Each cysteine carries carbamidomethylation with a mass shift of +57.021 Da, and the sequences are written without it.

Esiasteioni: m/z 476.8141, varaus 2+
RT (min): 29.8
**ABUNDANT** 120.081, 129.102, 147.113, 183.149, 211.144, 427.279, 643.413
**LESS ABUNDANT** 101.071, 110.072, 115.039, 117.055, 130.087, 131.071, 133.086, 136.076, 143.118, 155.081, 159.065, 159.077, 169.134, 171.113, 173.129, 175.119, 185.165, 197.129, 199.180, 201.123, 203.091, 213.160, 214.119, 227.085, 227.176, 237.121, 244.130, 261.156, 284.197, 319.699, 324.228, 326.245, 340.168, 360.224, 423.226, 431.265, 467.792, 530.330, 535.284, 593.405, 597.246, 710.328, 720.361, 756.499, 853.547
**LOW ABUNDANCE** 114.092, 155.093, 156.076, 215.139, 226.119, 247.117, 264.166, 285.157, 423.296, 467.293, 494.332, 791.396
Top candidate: VPIIVAVNK
ID confidence: 0.99
Not ruled out: none close
PTMs: none
Calculated mass: 951.6117 Da
Error: +2.0 ppm
Bonds covered: 8 of 8
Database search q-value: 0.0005
Residues whose order the peaks leave open: none
Assigned peaks:
| m/z | ion |
|---|---|
| 147.11 | y1 |
| 261.16 | y2 |
| 360.22 | y3 |
| 431.27 | y4 |
| 530.33 | y5 |
| 643.41 | y6 |
| 756.50 | y7 |
| 853.55 | y8 |
| 427.28 | y8++ |
| 197.13 | b2 |
| 423.30 | b4 |
| 593.41 | b6 |
| 129.10 | y1-H2O |
| 130.09 | y1-NH3 |
| 244.13 | y2-NH3 |
| 169.13 | a2 |
| 284.20 | internal IVA |
| 285.16 | internal AVN |
| 324.23 | internal PII |
| 326.25 | internal IIV |
| 494.33 | internal PIIVA |

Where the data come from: Peptides were generated by digestion with trypsin. The peptide ions were fragmented by HCD; the mass spectrometer was Q Exactive HF.